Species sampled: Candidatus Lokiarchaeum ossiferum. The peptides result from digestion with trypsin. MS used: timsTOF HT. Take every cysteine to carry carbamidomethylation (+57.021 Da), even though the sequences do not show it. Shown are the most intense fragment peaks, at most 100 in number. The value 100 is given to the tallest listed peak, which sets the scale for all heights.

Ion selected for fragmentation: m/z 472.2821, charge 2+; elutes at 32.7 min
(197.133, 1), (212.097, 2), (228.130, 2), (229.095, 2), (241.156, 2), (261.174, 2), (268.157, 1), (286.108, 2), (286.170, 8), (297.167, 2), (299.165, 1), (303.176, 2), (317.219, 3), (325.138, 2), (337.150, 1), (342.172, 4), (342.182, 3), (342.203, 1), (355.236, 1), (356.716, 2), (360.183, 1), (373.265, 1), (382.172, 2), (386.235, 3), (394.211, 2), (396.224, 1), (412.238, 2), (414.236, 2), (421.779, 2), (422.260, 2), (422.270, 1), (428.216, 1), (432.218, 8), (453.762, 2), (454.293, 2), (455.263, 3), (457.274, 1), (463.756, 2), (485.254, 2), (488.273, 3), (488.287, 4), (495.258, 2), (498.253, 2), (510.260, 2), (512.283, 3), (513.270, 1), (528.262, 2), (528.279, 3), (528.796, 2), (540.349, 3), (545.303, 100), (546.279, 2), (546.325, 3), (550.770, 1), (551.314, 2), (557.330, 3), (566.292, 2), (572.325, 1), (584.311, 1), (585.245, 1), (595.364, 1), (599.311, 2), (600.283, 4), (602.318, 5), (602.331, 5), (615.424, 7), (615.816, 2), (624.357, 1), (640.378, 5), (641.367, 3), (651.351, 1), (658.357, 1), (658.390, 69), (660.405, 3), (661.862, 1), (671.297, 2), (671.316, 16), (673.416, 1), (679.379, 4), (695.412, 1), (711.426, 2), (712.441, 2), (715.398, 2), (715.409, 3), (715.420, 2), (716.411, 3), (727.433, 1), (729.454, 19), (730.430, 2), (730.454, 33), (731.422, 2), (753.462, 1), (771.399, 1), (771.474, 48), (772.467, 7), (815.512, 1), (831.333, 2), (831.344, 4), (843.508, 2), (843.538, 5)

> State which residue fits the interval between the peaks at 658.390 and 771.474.
Gap: 113.084 | Match: leucine or isoleucine (L/I) | Residue mass: 113.084

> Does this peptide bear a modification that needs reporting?
No.

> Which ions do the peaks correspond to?
y3 +LGK (317.219) | y5 +GN (488.287) | y6 +G (545.303) | y7 +I (658.390) | y8 +L (771.474) | y8^2 (386.235) | y4-17 (414.236) | y6-17 (528.279) | y7-17 (641.367) | int GGN (229.095) | int ALIG (355.236)

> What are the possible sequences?
TALIGGNLGK (99%)

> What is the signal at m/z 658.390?
Identity of m/z 658.390: y7 - the last 7 residues (IGGNLGK), charge 1+.

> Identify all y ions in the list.
y3, y5, y6, y7 and y8.

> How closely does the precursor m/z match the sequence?
The calculated m/z equals 472.2822; accordingly, the error equals -0.2 ppm.

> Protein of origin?
SDR family oxidoreductase (NEF87_002424, A0ABY6HUL1), residues 8 to 17.